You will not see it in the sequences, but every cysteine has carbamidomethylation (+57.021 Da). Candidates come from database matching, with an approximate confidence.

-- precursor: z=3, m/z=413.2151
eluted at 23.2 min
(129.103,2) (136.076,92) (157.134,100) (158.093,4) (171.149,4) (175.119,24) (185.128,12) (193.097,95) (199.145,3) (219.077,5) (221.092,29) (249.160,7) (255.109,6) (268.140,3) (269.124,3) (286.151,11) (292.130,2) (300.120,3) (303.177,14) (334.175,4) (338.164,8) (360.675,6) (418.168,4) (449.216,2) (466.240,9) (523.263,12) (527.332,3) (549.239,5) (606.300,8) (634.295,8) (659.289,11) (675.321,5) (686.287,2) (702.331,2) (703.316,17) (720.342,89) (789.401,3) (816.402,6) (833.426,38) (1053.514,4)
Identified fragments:
y1 +R: 175.119
y2 +Q: 303.177
y3 +Y: 466.240
y4 +G: 523.263
y5 +T(-18.01): 606.300
y6 +N: 720.342
y6^2: 360.675
y7 +L: 833.426
y9 +GY: 1053.514
b2 +AI: 185.128
y1-NH3: 158.093
y2-NH3: 286.151
y3-NH3: 449.216
y6-H2O: 702.331
y6-NH3: 703.316
y7-NH3: 816.402
a2: 157.134
internal-GY-CO: 193.097
internal-GY: 221.092
internal-NT(-18.01)G: 255.109
internal-YQ: 292.130
internal-IGY: 334.175
immonium Y: 136.076
Top hit: AIGYLNT(-18.01)GYQR
Match probability: 90%
PTMs: dehydration on T7; Formula: C56H84N16O16; Calculated monoisotopic mass: 1236.6251 Da; Error: -1.3 ppm; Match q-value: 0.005; Measured neutral mass: 1236.623 Da; Stretches of unproven order: A1-I2, G3-Y4

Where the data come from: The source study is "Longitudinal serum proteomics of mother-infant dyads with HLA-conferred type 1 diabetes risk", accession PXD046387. The sample material stems from Homo sapiens. Conditions of this sample: material: serum; clinical group: HLA-conferred type 1 diabetes risk. The peptides come from proteins digested with trypsin. Precursors were fragmented using HCD; instrument: Q Exactive HF.